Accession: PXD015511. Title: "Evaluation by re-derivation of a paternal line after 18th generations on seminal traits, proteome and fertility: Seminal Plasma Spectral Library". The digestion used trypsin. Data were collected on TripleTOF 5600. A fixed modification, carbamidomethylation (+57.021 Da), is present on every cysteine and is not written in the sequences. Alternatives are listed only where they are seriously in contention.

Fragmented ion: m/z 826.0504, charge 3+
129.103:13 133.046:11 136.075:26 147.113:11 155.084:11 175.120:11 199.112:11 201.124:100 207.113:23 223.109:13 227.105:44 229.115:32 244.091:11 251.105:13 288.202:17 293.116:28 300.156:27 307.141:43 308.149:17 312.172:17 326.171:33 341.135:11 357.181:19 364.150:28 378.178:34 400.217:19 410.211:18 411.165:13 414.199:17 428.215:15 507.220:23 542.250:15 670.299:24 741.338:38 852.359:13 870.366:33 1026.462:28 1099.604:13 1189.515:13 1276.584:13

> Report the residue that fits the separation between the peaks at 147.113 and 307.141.
The spacing comes out at 160.028. That corresponds to cysteine (C) with carbamidomethylation, residue mass 160.031.

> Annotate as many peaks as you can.
129.103 y1-H2O; 136.075 imm Y; 147.113 y1; 201.124 a2; 223.109 internal SY-CO; 227.105 internal PE; 229.115 b2; 251.105 internal SY; 300.156 b3; 307.141 y2; 326.171 internal PEV; 357.181 b4; 364.150 internal EAY; 378.178 y3; 400.217 a5; 410.211 b5-H2O; 428.215 b5; 507.220 y4; 670.299 y5; 741.338 y6; 852.359 y7-H2O; 870.366 y7; 1026.462 y9; 1189.515 y10

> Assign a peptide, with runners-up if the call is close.
DIAGAVSNPEVFSYGVEAYEACK
Confidence in the match: secure
Other candidates: none

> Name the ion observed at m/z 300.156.
The ion observed at m/z 300.156 is b3. It represents the first 3 residues (DIA), charge 1+.

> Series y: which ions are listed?
y1, y2, y3, y4, y5, y6, y7, y9 and y10.

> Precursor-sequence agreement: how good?
Since the calculated m/z is 826.0494, the error works out to +1.2 ppm.